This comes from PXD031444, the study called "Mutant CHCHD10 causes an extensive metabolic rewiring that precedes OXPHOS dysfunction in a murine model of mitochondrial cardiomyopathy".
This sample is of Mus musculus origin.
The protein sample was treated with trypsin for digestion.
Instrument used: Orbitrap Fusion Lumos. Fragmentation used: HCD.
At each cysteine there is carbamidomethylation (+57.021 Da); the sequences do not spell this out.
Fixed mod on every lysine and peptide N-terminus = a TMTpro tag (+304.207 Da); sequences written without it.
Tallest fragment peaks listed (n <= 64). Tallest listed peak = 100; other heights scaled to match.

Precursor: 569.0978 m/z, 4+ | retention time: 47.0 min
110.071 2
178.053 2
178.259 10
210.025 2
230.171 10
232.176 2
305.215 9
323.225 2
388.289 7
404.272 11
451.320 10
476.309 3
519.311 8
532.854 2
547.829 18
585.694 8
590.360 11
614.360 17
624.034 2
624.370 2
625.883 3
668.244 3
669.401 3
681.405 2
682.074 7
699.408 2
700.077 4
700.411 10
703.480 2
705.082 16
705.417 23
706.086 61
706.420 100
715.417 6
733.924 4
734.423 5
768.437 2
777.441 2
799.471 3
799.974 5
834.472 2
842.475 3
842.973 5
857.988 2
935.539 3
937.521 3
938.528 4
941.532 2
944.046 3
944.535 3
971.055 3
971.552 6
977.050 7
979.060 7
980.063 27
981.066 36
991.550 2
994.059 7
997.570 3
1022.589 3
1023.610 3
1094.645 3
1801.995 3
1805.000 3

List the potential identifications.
{"VDKLDASESLRK": 0.99}

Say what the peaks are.
y7^2+	547.829
b5^2+	590.360
y4^2+	404.272
y1	451.320
cleaved tag	305.215
b2	519.311
y10^3+	585.694
b8^2+ iso1	734.423
b8^2+	733.924
b6^2+	625.883
y6	1023.610
y11^2+	935.539
b3^2+	476.309
b7^2+	669.401
y7	1094.645
y11^3+ iso1	624.370
b9-H2O^2+	768.437
y3-NH3	703.480
b9^2+	777.441
y11^3+	624.034
b4^2+	532.854

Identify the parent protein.
Clathrin heavy chain 1 (Cltc, Q68FD5), residues 1610 to 1621 (shared; other genes: 1).

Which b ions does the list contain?
b2, b3, b4, b5, b6, b7, b8 and b9.